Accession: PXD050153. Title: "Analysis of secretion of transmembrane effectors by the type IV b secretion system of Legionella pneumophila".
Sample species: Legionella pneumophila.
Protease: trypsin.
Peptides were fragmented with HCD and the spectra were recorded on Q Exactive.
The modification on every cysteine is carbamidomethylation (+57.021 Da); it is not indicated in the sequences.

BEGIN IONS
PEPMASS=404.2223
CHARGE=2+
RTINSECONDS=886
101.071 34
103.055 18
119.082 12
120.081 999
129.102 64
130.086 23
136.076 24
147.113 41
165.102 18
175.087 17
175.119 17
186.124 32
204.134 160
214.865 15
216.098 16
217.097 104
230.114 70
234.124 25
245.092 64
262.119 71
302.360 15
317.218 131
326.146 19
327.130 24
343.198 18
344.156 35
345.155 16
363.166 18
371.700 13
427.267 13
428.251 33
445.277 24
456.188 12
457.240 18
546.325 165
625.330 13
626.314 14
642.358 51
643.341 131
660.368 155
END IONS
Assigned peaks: 147.11 [y1 +K] | 204.13 [y2 +G] | 317.22 [y3 +I] | 445.28 [y4 +Q] | 546.33 [y5 +T] | 660.37 [y6 +N] | 262.12 [b2 +FN] | 363.17 [b3 +T] | 129.10 [y1-H2O] | 130.09 [y1-NH3] | 186.12 [y2-H2O] | 427.27 [y4-H2O] | 428.25 [y4-NH3] | 642.36 [y6-H2O] | 643.34 [y6-NH3] | 245.09 [b2-NH3] | 345.16 [b3-H2O] | 234.12 [a2] | 216.10 [internal-NT] | 230.11 [internal-TQ] | 326.15 [internal-NTQ-H2O] | 343.20 [internal-TQI] | 344.16 [internal-NTQ] | 457.24 [internal-NTQI] | 101.07 [imm(Q)] | 120.08 [imm(F)]
Top hit: FNTQIGK (0.99)
Modifications: none
Mass error: +1.7 ppm
Explained intensity: 88%
Backbone bonds with an ion: 6 of 6
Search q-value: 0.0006
Source protein: CDP-diacylglycerol--serine O-phosphatidyltransferase (pssA, A0A2S6F5Z3)
Measured neutral mass: 806.430 Da